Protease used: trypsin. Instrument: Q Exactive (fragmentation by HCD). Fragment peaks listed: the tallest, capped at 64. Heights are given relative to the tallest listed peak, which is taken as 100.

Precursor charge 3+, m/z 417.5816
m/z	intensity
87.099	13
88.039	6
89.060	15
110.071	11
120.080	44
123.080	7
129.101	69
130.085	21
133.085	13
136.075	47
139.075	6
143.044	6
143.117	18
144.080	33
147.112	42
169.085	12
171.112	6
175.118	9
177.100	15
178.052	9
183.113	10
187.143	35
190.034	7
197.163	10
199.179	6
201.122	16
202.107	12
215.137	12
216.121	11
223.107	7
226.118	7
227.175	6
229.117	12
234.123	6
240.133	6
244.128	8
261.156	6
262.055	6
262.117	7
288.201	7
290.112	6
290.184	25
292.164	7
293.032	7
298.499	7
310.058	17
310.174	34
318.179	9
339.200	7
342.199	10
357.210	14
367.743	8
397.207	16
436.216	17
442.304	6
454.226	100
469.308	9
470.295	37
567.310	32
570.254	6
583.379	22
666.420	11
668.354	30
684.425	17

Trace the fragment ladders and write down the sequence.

The precursor is at m/z 417.5816, its charge is 3+, and its neutral mass is 1249.723 Da.

Beginning at water plus a proton (19.018), read the y ions from the C-terminus:
y1 147.112: +128.094 = K
y2 310.174: +163.062 = Y
y3 397.207: +87.033 = S
y4 454.226: +57.019 = G
y5 567.310: +113.084 = L/I
y6 668.354: +101.044 = T
Step from the last y ion to MH+: 582.38 = residues left unassigned

b ions: N-terminus first, starting mass one proton (1.007):
b2 244.128: +243.121 = a gap that could be D + K, or G + W, or R + S
b3 357.210: +113.082 = L/I
b4 470.295: +113.085 = L/I
b5 583.379: +113.084 = L/I
b6 684.425: +101.046 = T

What the steps support is [gap 243.121]LLLTLGSYK; they leave the rest open. Read L as L or I.

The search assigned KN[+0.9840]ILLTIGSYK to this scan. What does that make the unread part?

Gap 243.121 -> KN[+0.9840] (243.122)
The peptide's calculated mass is 1249.728 Da.

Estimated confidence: 0.99
Peak annotations: 454.226 y4, 129.101 y1-H2O, 136.075 imm Y, 147.112 y1, 470.295 b4, 187.143 int(LT-CO), 310.174 y2, 567.310 y5, 668.354 y6, 583.379 b5, 130.085 y1-NH3, 143.117 int(IG-CO), 684.425 b6, 436.216 y4-H2O, 397.207 y3, 201.122 int(N[+0.9840]I-CO), 357.210 b3, 215.137 int(LT), 229.117 int(N[+0.9840]I), 666.420 b6-H2O, 342.199 int(N[+0.9840]IL), 244.128 b2, 292.164 y2-H2O, 226.118 b2-H2O, 339.200 b3-H2O, 199.179 int(IL-CO), 171.112 int(IG), 227.175 int(IL)